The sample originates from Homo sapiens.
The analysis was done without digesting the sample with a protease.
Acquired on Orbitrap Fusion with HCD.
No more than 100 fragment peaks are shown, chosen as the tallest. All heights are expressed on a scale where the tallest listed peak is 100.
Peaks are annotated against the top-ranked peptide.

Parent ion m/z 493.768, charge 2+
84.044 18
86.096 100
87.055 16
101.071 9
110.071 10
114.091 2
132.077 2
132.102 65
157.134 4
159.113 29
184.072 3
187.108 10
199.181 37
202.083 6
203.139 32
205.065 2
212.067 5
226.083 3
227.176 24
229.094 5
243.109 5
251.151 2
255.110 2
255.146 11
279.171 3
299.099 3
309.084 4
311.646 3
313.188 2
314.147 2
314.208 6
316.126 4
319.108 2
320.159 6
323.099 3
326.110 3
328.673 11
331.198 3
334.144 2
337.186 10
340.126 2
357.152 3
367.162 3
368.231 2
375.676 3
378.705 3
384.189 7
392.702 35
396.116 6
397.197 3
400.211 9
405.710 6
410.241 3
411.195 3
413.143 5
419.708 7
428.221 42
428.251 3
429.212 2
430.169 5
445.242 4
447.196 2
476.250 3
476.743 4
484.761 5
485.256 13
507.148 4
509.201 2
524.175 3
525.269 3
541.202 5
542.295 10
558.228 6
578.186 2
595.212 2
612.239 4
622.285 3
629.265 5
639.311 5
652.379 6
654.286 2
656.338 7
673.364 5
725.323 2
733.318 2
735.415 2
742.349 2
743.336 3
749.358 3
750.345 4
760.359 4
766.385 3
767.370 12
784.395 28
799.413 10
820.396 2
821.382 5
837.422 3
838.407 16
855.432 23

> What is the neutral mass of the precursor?
Taking the proton mass 1.00728 off the m/z and then multiplying by 2 gives 985.521 Da.

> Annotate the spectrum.
y1 +L at 132.10, y2 +A at 203.14, y3 +Q at 331.20, y4 +N at 445.24, y7 +SNN at 760.36, b2 +LL at 227.18, b3 +S at 314.21, b4 +N at 428.25, b5 +N at 542.30, b6 +N at 656.34, b7 +Q at 784.40, b8 +A at 855.43, y1-H2O at 114.09, y3-H2O at 313.19, y7-H2O at 742.35, y7-NH3 at 743.34, b4-H2O at 410.24, b5-NH3 at 525.27, b6-NH3 at 639.31, b7-H2O at 766.39, b7-NH3 at 767.37, b8-H2O at 837.42, b8-NH3 at 838.41, a2 at 199.18, p-H2O++ at 484.76, p-NH3++ at 485.26, internal-SN-H2O at 184.07, internal-SN at 202.08, internal-NN at 229.09, internal-NQ at 243.11, internal-NQA at 314.15, internal-SNN at 316.13, internal-NNQ at 357.15, internal-LSNN at 429.21, internal-SNNN at 430.17, immonium Q-NH3 at 84.04, immonium L/I at 86.10, immonium N at 87.06, immonium Q at 101.07

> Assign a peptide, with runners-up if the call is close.
LLSNNNQAL
Assignment confidence: 99%
Probably mixed in: SVM[Oxidation]GNIIHV, 2+, precursor 493.26. Ions: b2 at 187.11, y2 at 255.15, b3 at 334.14, y3 at 368.23, y6 at 652.38, y7 at 799.41